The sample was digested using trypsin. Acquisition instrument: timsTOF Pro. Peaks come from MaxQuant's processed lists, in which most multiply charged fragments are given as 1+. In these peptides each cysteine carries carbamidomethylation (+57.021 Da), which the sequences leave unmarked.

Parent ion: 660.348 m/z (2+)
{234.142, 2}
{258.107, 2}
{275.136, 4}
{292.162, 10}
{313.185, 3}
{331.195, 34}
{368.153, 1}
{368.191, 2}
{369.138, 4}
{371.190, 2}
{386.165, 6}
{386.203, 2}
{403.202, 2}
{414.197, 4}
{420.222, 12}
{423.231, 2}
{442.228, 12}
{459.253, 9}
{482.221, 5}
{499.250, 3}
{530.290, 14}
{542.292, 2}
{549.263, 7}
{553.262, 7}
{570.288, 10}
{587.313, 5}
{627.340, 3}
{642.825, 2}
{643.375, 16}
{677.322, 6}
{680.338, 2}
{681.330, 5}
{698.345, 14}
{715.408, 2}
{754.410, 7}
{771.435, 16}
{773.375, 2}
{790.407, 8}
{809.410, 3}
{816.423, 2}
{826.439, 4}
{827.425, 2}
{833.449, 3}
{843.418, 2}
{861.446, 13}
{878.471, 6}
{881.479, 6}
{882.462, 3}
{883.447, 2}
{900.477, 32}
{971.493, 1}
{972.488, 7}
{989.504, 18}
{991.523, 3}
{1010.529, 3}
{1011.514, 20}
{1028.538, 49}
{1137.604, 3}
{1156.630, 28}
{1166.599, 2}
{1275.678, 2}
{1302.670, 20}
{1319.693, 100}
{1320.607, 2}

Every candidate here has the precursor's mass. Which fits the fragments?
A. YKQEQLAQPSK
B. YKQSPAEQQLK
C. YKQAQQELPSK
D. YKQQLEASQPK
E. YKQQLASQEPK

Candidate A: YKQEQLAQPSK.

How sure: 99%
Annotation:
y2: 234.14
int(QE): 258.11
b2-NH3: 275.14
b2: 292.16
y3-H2O: 313.19
y3: 331.20
int(QEQ-H2O): 368.15
int(KQE-H2O): 368.19
int(EQL): 371.19
int(QEQ): 386.17
int(KQE): 386.20
b3-NH3: 403.20
b3: 420.22
y4-NH3: 442.23
y4: 459.25
int(QEQL): 499.25
y5: 530.29
b4: 549.26
y6: 643.38
b5: 677.32
y7-NH3: 754.41
y7: 771.44
b6-NH3: 773.38
b6: 790.41
a7: 833.45
b7: 861.45
y8-H2O: 882.46
y8-NH3: 883.45
y8: 900.48
b8-H2O: 971.49
b8-NH3: 972.49
b8: 989.50
y9-H2O: 1010.53
y9-NH3: 1011.51
y9: 1028.54
y10: 1156.63
prec: 1319.69